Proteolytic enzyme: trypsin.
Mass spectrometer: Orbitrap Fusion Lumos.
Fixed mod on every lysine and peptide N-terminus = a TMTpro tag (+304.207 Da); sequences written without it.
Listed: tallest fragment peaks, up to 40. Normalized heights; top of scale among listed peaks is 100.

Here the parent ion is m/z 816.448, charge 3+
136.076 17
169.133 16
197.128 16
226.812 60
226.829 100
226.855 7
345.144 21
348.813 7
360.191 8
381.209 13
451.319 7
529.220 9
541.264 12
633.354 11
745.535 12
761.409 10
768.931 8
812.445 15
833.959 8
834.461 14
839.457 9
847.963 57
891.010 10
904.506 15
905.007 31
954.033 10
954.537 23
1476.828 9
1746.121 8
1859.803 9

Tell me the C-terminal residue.
Y, tyrosine.

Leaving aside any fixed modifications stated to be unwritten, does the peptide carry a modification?
None.

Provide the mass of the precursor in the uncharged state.
2446.322 Da, the result of (m/z minus 1.00728) times 3.

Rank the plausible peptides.
AEQQLDKDSAIVPVYY
Estimated confidence: 99%
Competing matches: none

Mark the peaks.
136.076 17 imm. Y
169.133 16 ?
197.128 16 ?
226.812 60 ?
226.829 100 ?
226.855 7 ?
345.144 21 y2
348.813 7 ?
360.191 8 int PVY
381.209 13 ?
451.319 7 ?
529.220 9 ?
541.264 12 y4
633.354 11 b3
745.535 12 ?
761.409 10 b4
768.931 8 b8++
812.445 15 b9++
833.959 8 ?
834.461 14 ?
839.457 9 b10-NH3++
847.963 57 b10++
891.010 10 ?
904.506 15 b11++
905.007 31 b11++ isotope
954.033 10 b12++
954.537 23 ?
1476.828 9 ?
1746.121 8 ?
1859.803 9 ?

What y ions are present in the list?
y2 and y4.

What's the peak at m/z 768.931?
The peak at m/z 768.931 comes from b8++, that is, the first 8 residues (AEQQLDKD), charge 2+.

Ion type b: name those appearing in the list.
b3, b4, b8, b9, b10, b11 and b12.